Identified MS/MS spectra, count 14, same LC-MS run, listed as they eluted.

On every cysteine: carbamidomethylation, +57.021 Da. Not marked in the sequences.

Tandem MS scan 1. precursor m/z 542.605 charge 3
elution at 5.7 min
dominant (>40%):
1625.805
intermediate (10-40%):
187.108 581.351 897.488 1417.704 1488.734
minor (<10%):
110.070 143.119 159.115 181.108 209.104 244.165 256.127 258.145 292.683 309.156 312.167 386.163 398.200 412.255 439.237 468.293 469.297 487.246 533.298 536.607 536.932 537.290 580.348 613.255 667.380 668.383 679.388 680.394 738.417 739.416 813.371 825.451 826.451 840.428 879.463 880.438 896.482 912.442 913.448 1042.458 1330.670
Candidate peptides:
1. HASTSEVNTDRVPGR (confidence 90%)
Residues whose order the peaks leave open: T4-E6, V7-D10, R11-R15
Fragment ions: precursor (1625.805); y13 (1417.704); y14 (1488.734); immonium H (110.070); b2 (209.104); y8-H2O (896.482); precursor-H2O+++ (536.607); precursor-NH3+++ (536.932); a2 (181.108); y5++ (292.683); b6 (613.255); y12 (1330.670); y3-NH3 (312.167); b10 (1042.458)
Probable second peptide in the scan: SVASASPAPAPK/2 at m/z 541.80, with b2 (187.108); y2 (244.165); b3 (258.145); y4 (412.255); y6 (580.348); y7 (667.380); y8 (738.417); y9 (825.451)

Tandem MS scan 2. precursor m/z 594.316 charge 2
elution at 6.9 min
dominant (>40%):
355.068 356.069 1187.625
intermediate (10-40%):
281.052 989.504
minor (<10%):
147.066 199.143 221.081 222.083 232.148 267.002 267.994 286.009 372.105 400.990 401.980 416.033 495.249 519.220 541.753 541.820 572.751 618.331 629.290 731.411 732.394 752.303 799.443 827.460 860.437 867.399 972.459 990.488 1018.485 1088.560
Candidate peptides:
1. VVEELKEEGR (confidence 90%)
Residues whose order the peaks leave open: K6-E7, E8-R10
Fragment ions: precursor (1187.625); y8 (989.504); y8++ (495.249); y5 (618.331); y7 (860.437); b2 (199.143); b7 (827.460); y6 (731.411); y8-NH3 (972.459); y9 (1088.560)

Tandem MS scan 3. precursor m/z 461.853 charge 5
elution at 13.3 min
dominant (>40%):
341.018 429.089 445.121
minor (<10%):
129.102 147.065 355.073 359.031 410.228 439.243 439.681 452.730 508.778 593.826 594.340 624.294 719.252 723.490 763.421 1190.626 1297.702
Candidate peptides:
1. RPHTTGLNLEAVGLEKDNKGR (confidence 90%)
Residues whose order the peaks leave open: R1-L7, N8-E10, G13-R21
Fragment ions: y11++ (593.826); y9++ (508.778); b7 (763.421); b11 (1190.626)

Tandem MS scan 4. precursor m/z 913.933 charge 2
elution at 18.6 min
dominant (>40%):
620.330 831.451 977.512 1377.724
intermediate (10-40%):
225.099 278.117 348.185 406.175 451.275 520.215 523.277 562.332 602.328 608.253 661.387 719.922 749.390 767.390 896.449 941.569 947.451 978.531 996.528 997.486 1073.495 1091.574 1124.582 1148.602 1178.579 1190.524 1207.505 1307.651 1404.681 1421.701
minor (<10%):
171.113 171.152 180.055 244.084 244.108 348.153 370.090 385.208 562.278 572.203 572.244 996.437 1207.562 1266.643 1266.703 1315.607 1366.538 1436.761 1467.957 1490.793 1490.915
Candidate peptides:
1. NYQNESNPLFPSSTTK (confidence 99%)
Residues whose order the peaks leave open: N1-Y2, E5-S6, P8-L9, S12-K16
Fragment ions: y6 (620.330); y9 (977.512); y7 (767.390); b10-NH3 (1190.524); b4 (520.215); y5 (523.277); y13 (1421.701); b2 (278.117); b3 (406.175); y7-H2O (749.390); y10 (1091.574); y12 (1307.651); y13-NH3 (1404.681)

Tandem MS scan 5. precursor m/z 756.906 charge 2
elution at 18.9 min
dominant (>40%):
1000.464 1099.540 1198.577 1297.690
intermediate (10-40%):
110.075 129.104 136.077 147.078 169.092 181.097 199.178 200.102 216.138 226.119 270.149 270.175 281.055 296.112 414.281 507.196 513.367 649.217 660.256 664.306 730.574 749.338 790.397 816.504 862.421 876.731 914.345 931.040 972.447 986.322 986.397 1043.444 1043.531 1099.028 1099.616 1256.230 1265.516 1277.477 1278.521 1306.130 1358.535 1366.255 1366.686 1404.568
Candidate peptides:
1. SKVVVGFVGGSDFSK (confidence 90%)
Residues whose order the peaks leave open: S1-K2, G6-V8, G9-S14
Fragment ions: y10 (1000.464); y13 (1297.690); y11 (1099.540); y1-H2O (129.104); b8 (816.504); b2 (216.138); b14 (1366.686)

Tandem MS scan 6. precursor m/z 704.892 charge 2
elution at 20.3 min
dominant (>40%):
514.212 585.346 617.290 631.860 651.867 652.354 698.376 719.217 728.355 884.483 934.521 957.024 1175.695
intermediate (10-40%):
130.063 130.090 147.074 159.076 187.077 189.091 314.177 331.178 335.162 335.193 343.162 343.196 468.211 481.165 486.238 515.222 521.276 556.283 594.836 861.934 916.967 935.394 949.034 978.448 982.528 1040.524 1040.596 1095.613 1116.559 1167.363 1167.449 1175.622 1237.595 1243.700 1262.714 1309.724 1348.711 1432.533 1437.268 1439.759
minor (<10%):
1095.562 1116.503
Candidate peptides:
1. VVDLLEHVAKASQ (confidence 90%)
Residues whose order the peaks leave open: V2-D3, L5-A11
Fragment ions: y6-H2O (585.346); b12++ (631.860); b11 (1175.695); y1 (147.074); b3 (314.177); y9 (982.528); y12 (1309.724); y10 (1095.613); b12 (1262.714)

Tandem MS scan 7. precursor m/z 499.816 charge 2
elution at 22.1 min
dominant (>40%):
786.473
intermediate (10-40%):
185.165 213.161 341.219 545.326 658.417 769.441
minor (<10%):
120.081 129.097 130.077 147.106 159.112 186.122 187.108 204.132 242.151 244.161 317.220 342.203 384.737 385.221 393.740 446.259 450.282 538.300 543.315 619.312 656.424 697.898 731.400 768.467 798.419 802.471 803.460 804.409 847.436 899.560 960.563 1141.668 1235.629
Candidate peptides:
1. VLQIVELGK (confidence 99%)
Residues whose order the peaks leave open: G8-K9
Fragment ions: y7 (786.473); y6 (658.417); a2 (185.165); b2 (213.161); y5 (545.326); y7-NH3 (769.441); b3 (341.219); y8 (899.560); y3 (317.220); y4 (446.259); int. LQ (242.151); y7++ (393.740); y2-H2O (186.122); y2-NH3 (187.108); y2 (204.132); int. IVE (342.203); y7-H2O++ (384.737); y7-NH3++ (385.221); y8++ (450.282); y7-H2O (768.467)

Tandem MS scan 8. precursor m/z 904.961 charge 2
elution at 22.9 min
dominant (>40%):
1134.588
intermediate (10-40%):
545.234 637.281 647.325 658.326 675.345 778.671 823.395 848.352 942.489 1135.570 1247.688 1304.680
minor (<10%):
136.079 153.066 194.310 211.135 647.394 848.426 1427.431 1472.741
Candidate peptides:
1. VGYANGIPTIGNVNYEK (confidence 90%)
Residues whose order the peaks leave open: V1-N5, P8-I10, G11-K17
Fragment ions: y10 (1134.588); b6-NH3 (545.234); b7 (675.345); b7-NH3 (658.326); y7 (823.395); y11 (1247.688); y12 (1304.680); y14-NH3 (1472.741)

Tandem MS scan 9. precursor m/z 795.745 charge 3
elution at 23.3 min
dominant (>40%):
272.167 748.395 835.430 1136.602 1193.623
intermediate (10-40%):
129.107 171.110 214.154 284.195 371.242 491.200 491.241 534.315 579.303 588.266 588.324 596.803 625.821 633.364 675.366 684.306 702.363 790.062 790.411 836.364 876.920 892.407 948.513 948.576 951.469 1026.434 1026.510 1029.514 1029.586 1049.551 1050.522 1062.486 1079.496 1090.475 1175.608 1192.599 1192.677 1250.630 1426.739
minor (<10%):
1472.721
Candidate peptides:
1. QLSHLNQSGNLGSTLSDVYVPR (confidence 90%)
Residues whose order the peaks leave open: Q1-N10, V18-Y19, P21-R22
Fragment ions: y7 (835.430); y11 (1193.623); y6 (748.395); y2 (272.167); y10 (1136.602); y5 (633.364); y8 (948.513); y3 (371.242); b11++ (596.803); int. LG (171.110); a2 (214.154); b6-H2O (675.366); y13-NH3++ (702.363); precursor-NH3+++ (790.062); b17++ (876.920); y18-H2O++ (951.469); y9 (1049.551); b10-NH3 (1062.486); y11-H2O (1175.608); b10 (1079.496); b11 (1192.599)

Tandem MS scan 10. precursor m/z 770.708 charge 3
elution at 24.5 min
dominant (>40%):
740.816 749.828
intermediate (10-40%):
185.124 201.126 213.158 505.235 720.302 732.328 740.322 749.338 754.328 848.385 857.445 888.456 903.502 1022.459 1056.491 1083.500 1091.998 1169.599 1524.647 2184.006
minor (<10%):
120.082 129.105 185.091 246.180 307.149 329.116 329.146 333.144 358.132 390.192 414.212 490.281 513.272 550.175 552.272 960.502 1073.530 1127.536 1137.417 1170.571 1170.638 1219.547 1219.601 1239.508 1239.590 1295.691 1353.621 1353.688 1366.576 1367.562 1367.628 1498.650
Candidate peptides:
1. KAAGLFSHFDYNAFHVPTCK (confidence 90%)
Residues whose order the peaks leave open: K1-H8, F9-Y11, N12-A13, F14-V16, P17-T18, C19-K20
Fragment ions: y12++ (749.828); y4 (505.235); y9-NH3 (1056.491); y7 (888.456); immonium F (120.082); y2 (307.149); y9 (1073.530); y10-NH3 (1219.547); b11-H2O (1219.601); y12 (1498.650)

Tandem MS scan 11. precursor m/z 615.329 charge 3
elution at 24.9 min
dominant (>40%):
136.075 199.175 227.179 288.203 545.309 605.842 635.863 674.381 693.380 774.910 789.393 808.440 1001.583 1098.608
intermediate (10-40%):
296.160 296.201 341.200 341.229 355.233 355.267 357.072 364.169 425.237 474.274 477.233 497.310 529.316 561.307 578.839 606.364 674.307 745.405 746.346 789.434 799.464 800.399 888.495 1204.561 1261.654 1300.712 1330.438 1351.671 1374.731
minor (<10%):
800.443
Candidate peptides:
1. (pyro)-QALYDNVDFLGKPPKR (confidence 90%)
Residues whose order the peaks leave open: Q1-L3, D8-K12, P13-R16
Fragment ions: y13++ (774.910); y12++ (693.380); y11++ (635.863); immonium Y (136.075); b3 (296.160); y4 (497.310); y9++ (529.316); y10++ (578.839)

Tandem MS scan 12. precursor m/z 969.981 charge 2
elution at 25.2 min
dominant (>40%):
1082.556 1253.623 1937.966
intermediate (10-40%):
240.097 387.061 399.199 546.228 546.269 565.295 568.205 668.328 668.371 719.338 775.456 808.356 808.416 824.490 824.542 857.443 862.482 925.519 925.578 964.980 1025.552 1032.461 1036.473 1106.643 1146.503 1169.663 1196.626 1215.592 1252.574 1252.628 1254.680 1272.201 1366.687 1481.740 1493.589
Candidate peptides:
1. ALDGTDIGNGYSPGLIYGR (confidence 90%)
Residues whose order the peaks leave open: A1-T5, P13-R19
Fragment ions: y12 (1253.623); y10 (1082.556); y11 (1196.626); b7-H2O (668.328); y7 (775.456); y8 (862.482); y9 (1025.552); b12-H2O (1146.503); y13 (1366.687); y14 (1481.740)

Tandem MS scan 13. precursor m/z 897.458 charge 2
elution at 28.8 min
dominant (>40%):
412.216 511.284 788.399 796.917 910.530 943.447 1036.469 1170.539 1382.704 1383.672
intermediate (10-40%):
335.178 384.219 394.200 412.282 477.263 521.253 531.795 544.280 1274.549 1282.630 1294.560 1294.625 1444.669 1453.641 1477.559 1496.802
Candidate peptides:
1. SNPIVLNLCVYADSTK (confidence 90%)
Residues whose order the peaks leave open: S1-N2, P3-I4, N7-Y11, A12-K16
Fragment ions: b5 (511.284); y14++ (796.917); y10 (1170.539); b4 (412.216); y14-NH3++ (788.399); a4 (384.219); y5 (521.253)

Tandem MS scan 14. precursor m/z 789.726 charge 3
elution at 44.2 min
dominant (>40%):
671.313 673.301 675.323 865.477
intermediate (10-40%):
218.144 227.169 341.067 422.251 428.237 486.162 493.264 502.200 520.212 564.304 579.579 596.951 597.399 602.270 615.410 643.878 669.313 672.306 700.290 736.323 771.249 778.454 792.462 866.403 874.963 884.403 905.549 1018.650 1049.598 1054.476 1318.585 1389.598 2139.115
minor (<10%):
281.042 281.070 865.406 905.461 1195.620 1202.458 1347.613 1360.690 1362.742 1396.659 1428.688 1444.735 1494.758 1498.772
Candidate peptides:
1. NGSNFVPATWDEALSTIAAGFAK (confidence 90%)
Residues whose order the peaks leave open: N1-F5, P7-E12, T16-I17, A18-K23
Fragment ions: y9 (865.477); b13 (1389.598); int. PATWDE (700.290); y8 (778.454); y11 (1049.598); y6 (564.304); b12 (1318.585); b5 (520.212); y17++ (874.963); b5-H2O (502.200)

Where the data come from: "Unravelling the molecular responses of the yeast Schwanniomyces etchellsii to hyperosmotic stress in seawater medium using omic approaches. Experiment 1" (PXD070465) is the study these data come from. Experimental condition: organism: Schwanniomyces etchellsii; strain: CECT 11406; material: yeast cells. Protein cleavage by trypsin. Run on TripleTOF 6600+.